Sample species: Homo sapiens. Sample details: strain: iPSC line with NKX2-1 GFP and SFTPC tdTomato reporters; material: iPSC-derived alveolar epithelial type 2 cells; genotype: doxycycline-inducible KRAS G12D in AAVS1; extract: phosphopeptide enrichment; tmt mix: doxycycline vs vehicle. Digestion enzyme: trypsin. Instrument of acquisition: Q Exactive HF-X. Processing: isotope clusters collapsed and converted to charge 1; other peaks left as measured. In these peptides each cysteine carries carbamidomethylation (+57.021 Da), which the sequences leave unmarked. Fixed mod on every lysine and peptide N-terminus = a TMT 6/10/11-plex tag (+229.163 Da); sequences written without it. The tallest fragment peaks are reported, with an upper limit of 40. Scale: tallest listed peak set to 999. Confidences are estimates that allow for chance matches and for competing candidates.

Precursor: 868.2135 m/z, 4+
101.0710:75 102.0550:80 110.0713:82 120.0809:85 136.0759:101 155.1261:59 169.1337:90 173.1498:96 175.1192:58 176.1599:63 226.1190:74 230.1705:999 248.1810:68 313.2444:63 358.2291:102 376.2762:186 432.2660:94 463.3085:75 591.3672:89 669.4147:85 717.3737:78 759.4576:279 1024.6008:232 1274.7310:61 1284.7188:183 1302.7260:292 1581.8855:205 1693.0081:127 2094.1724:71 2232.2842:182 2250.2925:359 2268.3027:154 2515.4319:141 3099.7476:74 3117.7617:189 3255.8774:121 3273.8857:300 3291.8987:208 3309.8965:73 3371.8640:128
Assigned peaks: 101.0710 is imm Q, 230.1705 is tag ion, 358.2291 is b_1, 376.2762 is y_1, 591.3672 is y_3, 669.4147 is int(PVKD), 759.4576 is y_5, 1024.6008 is y_8-H3PO4, 1274.7310 is a_7, 1284.7188 is b_7-H2O, 1302.7260 is b_7, 1581.8855 is b_10-H3PO4, 1693.0081 is y_12-H3PO4, 2250.2925 is b_14-H3PO4
Proposed peptide: QSQQPM(ox)KPIS(ph)PVKDPVS(ph)PASQK [80%]; QS(ph)QQPM(ox)KPISPVKDPVS(ph)PASQK [5%]
Localization is not certain.
Protein match: TP53-binding protein 1 (TP53BP1, Q12888)
Location: 1085-1106
Taxon: Homo sapiens